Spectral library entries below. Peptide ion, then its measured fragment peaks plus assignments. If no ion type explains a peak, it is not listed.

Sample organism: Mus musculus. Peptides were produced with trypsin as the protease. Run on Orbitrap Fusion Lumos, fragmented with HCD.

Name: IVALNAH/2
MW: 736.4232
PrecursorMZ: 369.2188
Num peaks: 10
110.071 64 Imm-H
156.077 100 y1+
185.165 97 a2+
213.160 21 b2+
227.114 32 y2+
299.171 30 internal ALN
341.157 27 y3+
454.241 13 y4+
525.278 45 y5+
624.346 14 y6+
Reliability: near certain